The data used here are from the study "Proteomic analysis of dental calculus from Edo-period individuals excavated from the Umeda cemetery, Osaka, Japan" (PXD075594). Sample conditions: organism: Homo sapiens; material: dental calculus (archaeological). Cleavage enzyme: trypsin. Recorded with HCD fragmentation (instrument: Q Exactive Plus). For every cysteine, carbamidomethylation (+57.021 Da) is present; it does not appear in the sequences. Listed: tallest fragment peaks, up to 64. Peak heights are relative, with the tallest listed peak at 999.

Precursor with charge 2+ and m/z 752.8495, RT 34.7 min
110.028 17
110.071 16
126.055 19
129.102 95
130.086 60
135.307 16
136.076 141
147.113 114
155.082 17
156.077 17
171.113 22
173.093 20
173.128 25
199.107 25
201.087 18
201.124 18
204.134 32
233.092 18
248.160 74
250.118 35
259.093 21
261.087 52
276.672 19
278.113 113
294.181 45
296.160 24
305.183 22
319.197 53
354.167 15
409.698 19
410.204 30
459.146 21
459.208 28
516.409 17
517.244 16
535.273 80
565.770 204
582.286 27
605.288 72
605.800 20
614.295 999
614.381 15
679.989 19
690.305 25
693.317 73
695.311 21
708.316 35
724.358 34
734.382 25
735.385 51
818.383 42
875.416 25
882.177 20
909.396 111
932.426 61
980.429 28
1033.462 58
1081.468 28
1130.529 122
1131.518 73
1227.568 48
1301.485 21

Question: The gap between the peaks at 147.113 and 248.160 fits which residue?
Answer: Subtraction gives 101.047, which matches the residue mass of threonine (T) (101.048).

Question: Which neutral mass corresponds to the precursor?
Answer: 1503.684 Da [(m/z − 1.00728) × 2].

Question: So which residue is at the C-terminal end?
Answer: K, that is, lysine.

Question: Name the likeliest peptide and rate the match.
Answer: YNPPTGGPADTDATK, probability 99%

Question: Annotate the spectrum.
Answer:
y1-18 129.102
y1-17 130.086
imm(Y) 136.076
y1 147.113
int GP 155.082
int PT-28 171.113
int AT 173.093
int PT 199.107
y2 248.160
a2 250.118
b2-17 261.087
b2 278.113
int PPT 296.160
y3 319.197
y8^2 409.698
int NPPT 410.204
y11^2 517.244
y5 535.273
y12^2 565.770
y13-18^2 605.288
y13^2 614.295
y8 818.383
y9 875.416
y10 932.426
y12 1130.529
y13 1227.568

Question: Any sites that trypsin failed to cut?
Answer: No, none.

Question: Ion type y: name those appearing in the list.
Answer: y1, y2, y3, y5, y8, y9, y10, y11, y12 and y13.

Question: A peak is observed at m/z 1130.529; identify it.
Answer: m/z 1130.529 is assigned as y12, that is, the last 12 residues (PTGGPADTDATK), charge 1+.